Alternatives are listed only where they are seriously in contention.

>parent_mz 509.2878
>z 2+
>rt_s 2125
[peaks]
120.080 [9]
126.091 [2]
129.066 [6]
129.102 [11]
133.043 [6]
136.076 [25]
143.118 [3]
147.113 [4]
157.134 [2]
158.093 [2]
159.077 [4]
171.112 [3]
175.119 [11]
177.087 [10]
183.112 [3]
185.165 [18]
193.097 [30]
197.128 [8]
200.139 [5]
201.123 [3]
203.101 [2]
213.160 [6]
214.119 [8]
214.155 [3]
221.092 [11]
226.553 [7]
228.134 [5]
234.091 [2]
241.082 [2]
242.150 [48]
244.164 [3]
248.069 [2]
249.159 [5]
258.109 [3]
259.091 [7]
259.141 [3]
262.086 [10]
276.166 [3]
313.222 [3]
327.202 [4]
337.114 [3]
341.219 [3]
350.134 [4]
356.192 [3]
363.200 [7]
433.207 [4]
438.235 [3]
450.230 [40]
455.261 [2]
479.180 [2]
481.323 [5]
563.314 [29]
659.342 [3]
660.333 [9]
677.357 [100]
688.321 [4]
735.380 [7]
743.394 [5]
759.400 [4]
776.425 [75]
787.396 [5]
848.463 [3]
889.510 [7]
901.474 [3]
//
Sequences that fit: {"GAIVNISSTR": 0.99}
Explained intensity: 66%; Bonds covered: 8 of 9; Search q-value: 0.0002; Taxon: Fervidobacterium pennivorans; Precursor neutral mass: 1016.561 Da; Stretches of unproven order: G1-A2
Peak identities: 677.357 (y6); 776.425 (y7); 242.150 (b3); 450.230 (y4); 563.314 (y5); 185.165 (int IV-CO); 175.119 (y1); 660.333 (y6-NH3); 214.119 (int VN); 363.200 (y3); 889.510 (y8); 213.160 (int IV); 129.066 (b2); 200.139 (int NI-CO); 228.134 (int NI); 759.400 (y7-NH3); 327.202 (int IVN); 433.207 (y4-NH3); 214.155 (a3); 201.123 (int IS); 341.219 (b4); 438.235 (b5-NH3); 659.342 (y6-H2O); 313.222 (a4); 259.141 (y2-NH3); 183.112 (int IS-H2O); 276.166 (y2); 158.093 (y1-NH3); 455.261 (b5)

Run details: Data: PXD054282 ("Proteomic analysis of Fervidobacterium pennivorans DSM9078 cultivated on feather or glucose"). This one is from Fervidobacterium pennivorans DSM 9078. Recorded for this sample: strain: DSM 9078; genome: CP003260. Digestion of the proteins employed trypsin. For these measurements the instrument was Orbitrap Exploris 480.